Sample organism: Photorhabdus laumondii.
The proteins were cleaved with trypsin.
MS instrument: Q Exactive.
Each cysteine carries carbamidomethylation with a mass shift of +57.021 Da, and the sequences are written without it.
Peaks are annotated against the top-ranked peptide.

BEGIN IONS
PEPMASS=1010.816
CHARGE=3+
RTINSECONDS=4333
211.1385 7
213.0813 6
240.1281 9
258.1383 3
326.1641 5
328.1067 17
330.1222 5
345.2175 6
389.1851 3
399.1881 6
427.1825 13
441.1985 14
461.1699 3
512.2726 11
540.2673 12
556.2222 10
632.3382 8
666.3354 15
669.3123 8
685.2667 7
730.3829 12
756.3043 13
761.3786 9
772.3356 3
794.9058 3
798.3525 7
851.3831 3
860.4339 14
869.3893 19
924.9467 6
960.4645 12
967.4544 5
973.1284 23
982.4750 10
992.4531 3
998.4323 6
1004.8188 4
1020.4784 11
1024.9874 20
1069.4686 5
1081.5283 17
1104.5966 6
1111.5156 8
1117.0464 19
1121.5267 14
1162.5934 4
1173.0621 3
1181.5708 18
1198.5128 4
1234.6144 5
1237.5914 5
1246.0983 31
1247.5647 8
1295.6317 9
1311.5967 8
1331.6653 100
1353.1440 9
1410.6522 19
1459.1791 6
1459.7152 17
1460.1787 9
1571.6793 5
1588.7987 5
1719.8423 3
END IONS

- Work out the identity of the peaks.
  632.3382	y6
761.3786	y7 +E
1020.4784	y9 +CV
1121.5267	y10 +T
1234.6144	y11 +L
1331.6653	y12 +P
666.3354	y12^2
730.3829	y13^2 +K
1588.7987	y14 +E
794.9058	y14^2
1719.8423	y15 +M
924.9467	y16^2 +E
960.4645	y17^2 +A
1024.9874	y18^2 +E
1081.5283	y19^2 +I
1117.0464	y20^2 +A
1181.5708	y21^2 +E
1246.0983	y22^2 +E
1295.6317	y23^2 +V
1353.1440	y24^2 +D
1410.6522	y25^2 +D
1459.1791	y26^2 +P
973.1284	y26^3
441.1985	b4
540.2673	b5 +V
669.3123	b6 +E
798.3525	b7 +E
869.3893	b8 +A
982.4750	b9 +I
1111.5156	b10 +E
1311.5967	b12 +AE
1571.6793	b14 +ME
1173.0621	y21-NH3^2
851.3831	b8-H2O
512.2726	a5
1004.8188	precursor-H2O^3
389.1851	int MEK
427.1825	int PDDV
461.1699	int EAEM
556.2222	int PDDVE
685.2667	int PDDVEE

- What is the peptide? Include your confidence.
  1) LPDDVEEAIEAEMEKPLTCVESAELGR (99%)